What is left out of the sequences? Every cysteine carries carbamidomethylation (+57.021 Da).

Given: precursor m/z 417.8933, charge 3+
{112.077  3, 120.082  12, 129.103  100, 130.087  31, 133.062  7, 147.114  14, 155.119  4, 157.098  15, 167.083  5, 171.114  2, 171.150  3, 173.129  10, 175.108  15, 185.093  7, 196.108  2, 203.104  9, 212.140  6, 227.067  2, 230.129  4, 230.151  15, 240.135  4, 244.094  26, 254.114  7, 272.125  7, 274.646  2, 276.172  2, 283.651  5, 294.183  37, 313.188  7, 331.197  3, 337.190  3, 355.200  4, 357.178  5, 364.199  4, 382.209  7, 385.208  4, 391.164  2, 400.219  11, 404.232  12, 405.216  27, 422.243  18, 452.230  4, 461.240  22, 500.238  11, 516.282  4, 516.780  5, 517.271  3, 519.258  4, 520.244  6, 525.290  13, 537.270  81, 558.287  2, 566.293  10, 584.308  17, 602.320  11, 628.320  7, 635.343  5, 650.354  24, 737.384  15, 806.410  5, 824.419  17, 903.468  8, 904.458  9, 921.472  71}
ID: TTKPSSLDQFK 99%
PTMs: none; Elemental formula: C55H90N14O19; Calculated monoisotopic mass: 1250.6507 Da; Error: +5.9 ppm; Explained intensity: 87%; Cleavages seen: 9 of 10; Residues whose order the peaks leave open: none
Peak labels:
immonium F: 120.08
y1-H2O: 129.10
y1-NH3: 130.09
y1: 147.11
b3-H2O(2+): 157.10
a2: 175.11
b2-H2O: 185.09
b2: 203.10
internal-TK-H2O: 212.14
internal-TK: 230.15
internal-DQ: 244.09
internal-PSS-H2O: 254.11
internal-PSS: 272.13
y2-H2O: 276.17
y2: 294.18
b3-H2O: 313.19
b3: 331.20
internal-LDQ: 357.18
internal-PSSL: 385.21
internal-DQF: 391.16
internal-KPSS: 400.22
y3-H2O: 404.23
y3-NH3: 405.22
y3: 422.24
y8-H2O(2+): 452.23
y8(2+): 461.24
internal-PSSLD: 500.24
y9-H2O(2+): 516.28
y9-NH3(2+): 516.78
y4-H2O: 519.26
y4-NH3: 520.24
y9(2+): 525.29
y4: 537.27
b6-H2O: 584.31
b6: 602.32
y5: 650.35
y6: 737.38
y7-H2O: 806.41
y7: 824.42
y8-H2O: 903.47
y8: 921.47

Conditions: Taxonomy: Homo sapiens. Acquired with HCD fragmentation.